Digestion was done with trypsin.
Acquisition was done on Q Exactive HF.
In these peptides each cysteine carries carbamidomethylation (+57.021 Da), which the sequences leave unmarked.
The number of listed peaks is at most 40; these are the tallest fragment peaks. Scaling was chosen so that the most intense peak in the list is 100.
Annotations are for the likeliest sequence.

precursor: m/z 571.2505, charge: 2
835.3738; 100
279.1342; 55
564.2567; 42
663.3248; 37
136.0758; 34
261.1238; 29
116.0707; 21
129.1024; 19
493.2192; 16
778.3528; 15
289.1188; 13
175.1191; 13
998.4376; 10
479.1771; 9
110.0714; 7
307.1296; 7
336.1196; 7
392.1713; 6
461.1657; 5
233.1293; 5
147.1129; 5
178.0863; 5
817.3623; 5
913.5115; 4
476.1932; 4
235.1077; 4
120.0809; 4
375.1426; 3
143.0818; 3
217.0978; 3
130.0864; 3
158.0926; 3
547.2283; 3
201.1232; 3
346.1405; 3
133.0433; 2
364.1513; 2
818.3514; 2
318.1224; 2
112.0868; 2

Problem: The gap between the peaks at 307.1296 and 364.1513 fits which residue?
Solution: With a residue mass of 57.0215, glycine (G) matches the gap of 57.0217.

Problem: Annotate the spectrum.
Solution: 835.3738 [y8]; 279.1342 [a2]; 564.2567 [y5]; 663.3248 [y6]; 136.0758 [Imm-Y]; 116.0707 [a1]; 493.2192 [y4]; 778.3528 [y7]; 289.1188 [b2-H2O]; 175.1191 [y1]; 998.4376 [y9]; 479.1771 [b4]; 307.1296 [b2]; 336.1196 [YGD internal]; 392.1713 [y3]; 461.1657 [b4-H2O]; 817.3623 [y8-H2O]; 476.1932 [y4-NH3]; 375.1426 [y3-NH3]; 158.0926 [y1-NH3]; 547.2283 [y5-NH3]; 346.1405 [b3-H2O]; 133.0433 [Imm-C(cam)]; 364.1513 [b3]; 818.3514 [y8-NH3]; 318.1224 [y2-NH3]; 112.0868 [Imm-R-NH3]

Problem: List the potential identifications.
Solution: [Acetyl]-TYGDVATGCR
Chance of being right: 85%

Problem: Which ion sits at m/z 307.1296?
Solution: The m/z 307.1296 peak is b2, meaning the first 2 residues (TY), charge 1+.

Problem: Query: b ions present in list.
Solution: b2, b3 and b4.

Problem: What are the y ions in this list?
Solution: y1, y3, y4, y5, y6, y7, y8 and y9.